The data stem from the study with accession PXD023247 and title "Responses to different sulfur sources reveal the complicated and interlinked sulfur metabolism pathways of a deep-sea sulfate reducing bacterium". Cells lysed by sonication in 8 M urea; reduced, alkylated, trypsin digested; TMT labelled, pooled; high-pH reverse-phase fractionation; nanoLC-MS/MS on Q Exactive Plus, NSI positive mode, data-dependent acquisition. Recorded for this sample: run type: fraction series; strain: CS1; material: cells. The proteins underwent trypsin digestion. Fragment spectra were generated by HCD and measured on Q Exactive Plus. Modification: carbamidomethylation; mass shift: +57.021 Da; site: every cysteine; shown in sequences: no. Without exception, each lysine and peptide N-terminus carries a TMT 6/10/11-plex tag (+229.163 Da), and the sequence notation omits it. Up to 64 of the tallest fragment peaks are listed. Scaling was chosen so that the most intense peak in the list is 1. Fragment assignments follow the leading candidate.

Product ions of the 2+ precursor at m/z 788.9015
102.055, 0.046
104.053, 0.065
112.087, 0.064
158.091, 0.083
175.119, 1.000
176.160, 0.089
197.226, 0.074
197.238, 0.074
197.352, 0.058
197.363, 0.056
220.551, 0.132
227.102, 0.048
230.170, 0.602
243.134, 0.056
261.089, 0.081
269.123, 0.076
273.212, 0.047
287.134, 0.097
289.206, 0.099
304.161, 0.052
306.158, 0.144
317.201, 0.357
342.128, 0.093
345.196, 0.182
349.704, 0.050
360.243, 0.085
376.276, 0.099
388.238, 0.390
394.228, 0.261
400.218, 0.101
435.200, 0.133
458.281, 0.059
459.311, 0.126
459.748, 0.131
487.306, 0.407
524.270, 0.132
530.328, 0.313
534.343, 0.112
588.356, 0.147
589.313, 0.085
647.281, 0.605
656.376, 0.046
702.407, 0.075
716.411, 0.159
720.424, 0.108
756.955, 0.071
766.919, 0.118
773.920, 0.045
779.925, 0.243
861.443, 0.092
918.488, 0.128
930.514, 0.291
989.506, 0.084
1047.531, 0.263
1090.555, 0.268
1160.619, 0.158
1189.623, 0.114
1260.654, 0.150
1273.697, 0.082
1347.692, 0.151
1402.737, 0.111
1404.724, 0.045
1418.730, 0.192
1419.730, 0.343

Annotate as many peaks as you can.
175.119 (y1 +R), 306.158 (y2 +M), 435.200 (y3 +E), 647.281 (y5 +PD), 345.196 (b1 +D), 458.281 (b2 +L), 702.407 (b4 +MI), 930.514 (b6 +LD), 158.091 (y1-NH3), 317.201 (a1), 342.128 (int. PDE), 102.055 (imm(E)), 104.053 (imm(M)), 112.087 (imm(R-NH3)), 230.170 (whole tag)

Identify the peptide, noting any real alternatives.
{"DLMILDPDEMR": 0.99}

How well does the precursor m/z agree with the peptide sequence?
Theory gives m/z 788.8993; the error is then +2.8 ppm.